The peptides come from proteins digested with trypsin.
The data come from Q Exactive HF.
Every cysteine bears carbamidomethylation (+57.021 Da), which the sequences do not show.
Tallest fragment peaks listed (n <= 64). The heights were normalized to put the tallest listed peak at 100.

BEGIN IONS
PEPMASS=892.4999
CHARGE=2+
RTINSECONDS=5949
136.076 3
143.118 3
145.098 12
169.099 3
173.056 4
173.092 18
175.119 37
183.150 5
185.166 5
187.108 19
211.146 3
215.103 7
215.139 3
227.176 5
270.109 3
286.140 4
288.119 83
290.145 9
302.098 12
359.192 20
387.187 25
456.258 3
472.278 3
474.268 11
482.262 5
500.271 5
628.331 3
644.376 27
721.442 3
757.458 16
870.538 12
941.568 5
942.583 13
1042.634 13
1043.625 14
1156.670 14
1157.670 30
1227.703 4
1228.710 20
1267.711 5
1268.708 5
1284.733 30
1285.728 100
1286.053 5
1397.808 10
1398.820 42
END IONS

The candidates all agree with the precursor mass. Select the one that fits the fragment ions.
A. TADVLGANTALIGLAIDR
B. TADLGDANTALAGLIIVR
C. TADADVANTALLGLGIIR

TADVLGANTALIGLAIDR, choice A.

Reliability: 0.99
Peak assignments:
- a2, 145.098
- b2, 173.092
- y1, 175.119
- int. DV-CO, 187.108
- int. DV, 215.103
- int. LI, 227.176
- b3-H2O, 270.109
- int. ADV, 286.140
- b3, 288.119
- y2, 290.145
- a4, 359.192
- b4, 387.187
- y4-H2O, 456.258
- a5, 472.278
- y4, 474.268
- b5-H2O, 482.262
- b5, 500.271
- b7, 628.331
- y6, 644.376
- y7, 757.458
- y8, 870.538
- y9, 941.568
- y10, 1042.634
- y11, 1156.670
- y12, 1227.703
- y13-NH3, 1267.711
- y13-NH3 isotope, 1268.708
- y13, 1284.733
- y14, 1397.808